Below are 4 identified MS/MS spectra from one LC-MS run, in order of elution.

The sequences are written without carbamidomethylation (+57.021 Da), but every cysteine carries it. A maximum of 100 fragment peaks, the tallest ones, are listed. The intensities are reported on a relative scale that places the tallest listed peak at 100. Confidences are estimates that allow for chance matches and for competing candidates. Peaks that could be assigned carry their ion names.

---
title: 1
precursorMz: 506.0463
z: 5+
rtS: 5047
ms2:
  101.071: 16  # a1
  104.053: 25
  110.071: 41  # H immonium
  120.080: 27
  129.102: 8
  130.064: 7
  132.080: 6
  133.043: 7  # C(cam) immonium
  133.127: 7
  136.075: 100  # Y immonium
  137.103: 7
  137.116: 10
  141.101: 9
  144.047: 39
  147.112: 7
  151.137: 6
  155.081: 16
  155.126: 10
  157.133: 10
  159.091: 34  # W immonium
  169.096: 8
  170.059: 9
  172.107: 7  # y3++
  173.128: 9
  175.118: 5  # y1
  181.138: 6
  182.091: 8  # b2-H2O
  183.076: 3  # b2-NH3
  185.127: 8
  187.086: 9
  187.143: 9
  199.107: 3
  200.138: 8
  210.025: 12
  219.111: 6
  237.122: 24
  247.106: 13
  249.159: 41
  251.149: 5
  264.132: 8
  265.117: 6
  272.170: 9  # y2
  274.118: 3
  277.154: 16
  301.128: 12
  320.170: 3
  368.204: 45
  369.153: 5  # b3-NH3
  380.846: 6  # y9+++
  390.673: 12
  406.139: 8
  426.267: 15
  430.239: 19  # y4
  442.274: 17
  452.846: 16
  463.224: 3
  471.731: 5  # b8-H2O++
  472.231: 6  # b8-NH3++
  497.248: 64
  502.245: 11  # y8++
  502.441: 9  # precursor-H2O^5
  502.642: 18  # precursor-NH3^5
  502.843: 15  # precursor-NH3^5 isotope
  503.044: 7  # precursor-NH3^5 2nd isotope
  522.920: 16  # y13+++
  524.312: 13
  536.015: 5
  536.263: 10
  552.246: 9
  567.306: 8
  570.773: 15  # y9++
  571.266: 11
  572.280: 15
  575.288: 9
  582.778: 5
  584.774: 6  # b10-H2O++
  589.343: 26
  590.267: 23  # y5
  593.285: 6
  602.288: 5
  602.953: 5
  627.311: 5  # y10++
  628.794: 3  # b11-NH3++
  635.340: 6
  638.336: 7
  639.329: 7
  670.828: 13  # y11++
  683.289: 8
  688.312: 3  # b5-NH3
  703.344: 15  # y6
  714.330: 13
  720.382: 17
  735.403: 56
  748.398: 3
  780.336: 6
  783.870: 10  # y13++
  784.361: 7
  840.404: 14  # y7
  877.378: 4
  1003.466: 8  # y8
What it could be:
- QAWYRPASPESLHYHLCSAPR [0.99]
Modified residues: only the fixed ones | Calculated mass: 2525.2022 Da | Error: -2.8 ppm | Matched intensity: 35% | Backbone bonds with an ion: 12 of 20 | Protein's organism: Homo sapiens

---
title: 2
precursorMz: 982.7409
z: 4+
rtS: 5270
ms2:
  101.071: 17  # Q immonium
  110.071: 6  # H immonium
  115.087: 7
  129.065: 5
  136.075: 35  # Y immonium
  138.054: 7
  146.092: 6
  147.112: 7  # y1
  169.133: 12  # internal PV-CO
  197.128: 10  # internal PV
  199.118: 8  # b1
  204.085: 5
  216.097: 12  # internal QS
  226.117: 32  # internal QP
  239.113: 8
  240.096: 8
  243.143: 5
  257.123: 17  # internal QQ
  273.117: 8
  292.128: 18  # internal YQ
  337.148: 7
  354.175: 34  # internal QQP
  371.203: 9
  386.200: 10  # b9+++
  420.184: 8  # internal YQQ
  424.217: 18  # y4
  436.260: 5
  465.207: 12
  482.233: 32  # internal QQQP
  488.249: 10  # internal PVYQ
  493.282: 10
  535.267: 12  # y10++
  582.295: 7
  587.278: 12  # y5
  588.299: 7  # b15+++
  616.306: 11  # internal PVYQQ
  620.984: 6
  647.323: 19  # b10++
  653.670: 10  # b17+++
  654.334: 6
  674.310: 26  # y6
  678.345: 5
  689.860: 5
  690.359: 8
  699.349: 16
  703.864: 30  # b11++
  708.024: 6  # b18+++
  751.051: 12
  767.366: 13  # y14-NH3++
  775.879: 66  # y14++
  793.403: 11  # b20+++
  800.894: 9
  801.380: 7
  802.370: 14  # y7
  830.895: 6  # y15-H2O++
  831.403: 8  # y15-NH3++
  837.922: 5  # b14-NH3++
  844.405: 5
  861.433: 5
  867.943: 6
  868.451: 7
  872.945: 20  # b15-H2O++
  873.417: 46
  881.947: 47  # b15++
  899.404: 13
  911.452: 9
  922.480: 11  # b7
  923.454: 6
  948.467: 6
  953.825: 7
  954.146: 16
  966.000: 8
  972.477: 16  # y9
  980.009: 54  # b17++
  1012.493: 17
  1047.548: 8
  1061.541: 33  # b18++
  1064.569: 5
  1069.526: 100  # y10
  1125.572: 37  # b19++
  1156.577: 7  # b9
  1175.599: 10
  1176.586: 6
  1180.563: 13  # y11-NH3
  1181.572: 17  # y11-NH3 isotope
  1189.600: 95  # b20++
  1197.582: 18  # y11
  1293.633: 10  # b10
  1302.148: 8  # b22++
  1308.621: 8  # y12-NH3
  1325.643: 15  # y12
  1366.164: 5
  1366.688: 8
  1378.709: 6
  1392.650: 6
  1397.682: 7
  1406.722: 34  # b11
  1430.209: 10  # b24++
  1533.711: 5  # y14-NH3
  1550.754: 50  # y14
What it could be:
- (ac)-RPLEQQQPHHIPTSAPVYQQPQQQPVAQSYGGYK [0.99]
Modified residues: acetylation on the N-terminus | Calculated mass: 3926.9452 Da | Error: -2.7 ppm | Matched intensity: 74% | Backbone bonds with an ion: 19 of 33 | Protein's organism: Homo sapiens

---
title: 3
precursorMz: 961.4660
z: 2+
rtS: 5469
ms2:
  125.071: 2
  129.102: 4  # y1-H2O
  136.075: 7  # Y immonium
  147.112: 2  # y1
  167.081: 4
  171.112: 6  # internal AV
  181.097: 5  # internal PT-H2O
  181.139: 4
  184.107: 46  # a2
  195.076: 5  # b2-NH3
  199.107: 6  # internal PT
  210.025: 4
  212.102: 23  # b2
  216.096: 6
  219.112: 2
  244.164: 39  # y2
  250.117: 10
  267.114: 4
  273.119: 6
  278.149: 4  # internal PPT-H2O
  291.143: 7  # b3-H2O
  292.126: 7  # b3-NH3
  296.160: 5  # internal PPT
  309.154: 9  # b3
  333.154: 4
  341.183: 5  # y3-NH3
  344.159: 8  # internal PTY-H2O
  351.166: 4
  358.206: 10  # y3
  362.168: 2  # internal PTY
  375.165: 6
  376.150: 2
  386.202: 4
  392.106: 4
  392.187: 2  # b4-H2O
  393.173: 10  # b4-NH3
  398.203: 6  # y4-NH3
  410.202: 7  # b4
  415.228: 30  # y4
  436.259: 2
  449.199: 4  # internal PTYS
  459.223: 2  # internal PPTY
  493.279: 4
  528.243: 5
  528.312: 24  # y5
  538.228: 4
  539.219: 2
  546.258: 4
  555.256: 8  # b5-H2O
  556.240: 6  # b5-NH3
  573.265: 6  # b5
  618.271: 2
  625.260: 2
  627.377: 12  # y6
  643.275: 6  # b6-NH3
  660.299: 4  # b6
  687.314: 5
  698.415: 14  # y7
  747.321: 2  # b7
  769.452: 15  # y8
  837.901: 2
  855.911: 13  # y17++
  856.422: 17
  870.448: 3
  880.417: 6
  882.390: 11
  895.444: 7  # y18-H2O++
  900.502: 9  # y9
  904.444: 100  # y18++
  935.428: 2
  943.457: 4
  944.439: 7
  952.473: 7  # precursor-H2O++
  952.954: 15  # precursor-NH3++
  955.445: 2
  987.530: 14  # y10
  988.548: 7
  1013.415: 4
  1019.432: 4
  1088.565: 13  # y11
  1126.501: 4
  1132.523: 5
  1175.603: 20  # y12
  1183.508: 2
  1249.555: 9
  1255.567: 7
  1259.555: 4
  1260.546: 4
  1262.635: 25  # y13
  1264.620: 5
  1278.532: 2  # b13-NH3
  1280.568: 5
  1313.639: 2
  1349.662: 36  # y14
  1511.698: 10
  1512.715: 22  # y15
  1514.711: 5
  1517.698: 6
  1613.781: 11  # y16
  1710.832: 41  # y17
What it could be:
- NPPTYSSSTSMAAVIGNPK [0.99]
Modified residues: none | Calculated mass: 1920.9251 Da | Error: -4.0 ppm | Matched intensity: 75% | Backbone bonds with an ion: 18 of 18 | Protein's organism: Homo sapiens

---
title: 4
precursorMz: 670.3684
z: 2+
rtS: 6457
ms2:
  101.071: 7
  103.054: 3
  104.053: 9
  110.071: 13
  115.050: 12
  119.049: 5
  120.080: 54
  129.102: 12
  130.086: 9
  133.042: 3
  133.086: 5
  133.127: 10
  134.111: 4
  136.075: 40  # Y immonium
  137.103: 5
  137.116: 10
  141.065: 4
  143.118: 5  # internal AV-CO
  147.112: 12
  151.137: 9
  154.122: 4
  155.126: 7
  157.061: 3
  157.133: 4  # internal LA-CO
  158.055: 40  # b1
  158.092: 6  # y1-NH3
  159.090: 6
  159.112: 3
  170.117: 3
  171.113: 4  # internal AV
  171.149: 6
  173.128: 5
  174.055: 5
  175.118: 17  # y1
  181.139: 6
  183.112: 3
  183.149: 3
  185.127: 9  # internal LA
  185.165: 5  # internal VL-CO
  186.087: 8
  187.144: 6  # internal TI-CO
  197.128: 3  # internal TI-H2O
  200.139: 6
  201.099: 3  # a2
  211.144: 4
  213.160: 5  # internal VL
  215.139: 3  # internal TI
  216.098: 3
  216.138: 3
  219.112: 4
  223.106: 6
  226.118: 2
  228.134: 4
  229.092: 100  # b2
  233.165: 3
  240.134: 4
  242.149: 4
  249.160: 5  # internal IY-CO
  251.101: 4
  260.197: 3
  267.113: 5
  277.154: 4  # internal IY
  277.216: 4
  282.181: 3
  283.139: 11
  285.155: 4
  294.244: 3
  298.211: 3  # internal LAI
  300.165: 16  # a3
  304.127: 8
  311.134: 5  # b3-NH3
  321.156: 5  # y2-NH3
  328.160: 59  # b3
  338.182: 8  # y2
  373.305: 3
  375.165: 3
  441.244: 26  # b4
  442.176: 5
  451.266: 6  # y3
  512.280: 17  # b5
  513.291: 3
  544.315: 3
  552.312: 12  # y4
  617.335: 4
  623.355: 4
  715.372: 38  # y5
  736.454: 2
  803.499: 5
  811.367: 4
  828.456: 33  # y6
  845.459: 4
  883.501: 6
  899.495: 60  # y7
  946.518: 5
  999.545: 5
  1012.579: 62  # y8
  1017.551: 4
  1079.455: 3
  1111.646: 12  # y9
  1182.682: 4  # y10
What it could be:
- (carb)-NAVLAIYTIYR [0.99]
Modified residues: carbamylation on the N-terminus | Calculated mass: 1338.7296 Da | Error: -5.5 ppm | Matched intensity: 61% | Backbone bonds with an ion: 10 of 10 | Protein's organism: Homo sapiens

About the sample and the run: The biological material was derived from Homo sapiens. Subcellular fractionation (cytosol, nucleus, chromatin); SILAC light/medium/heavy mixed 1:1:1; methanol/chloroform precipitation; Lys-C/trypsin digestion; peptide fractionation into 12 fractions; EASY nLC-II C18 100 min gradient; Q Exactive top-10 HCD DDA. The sample: material: cultured cells; method: SILAC triplex (light, medium, heavy), Q Exactive HCD DDA; mixed cell types: embryonic stem cells, embryonic stem cell-derived MSC, bone marrow-derived MSC; extract: cytosolic protein fraction; fraction: 11. Digested with trypsin. Precursor fragmentation: HCD.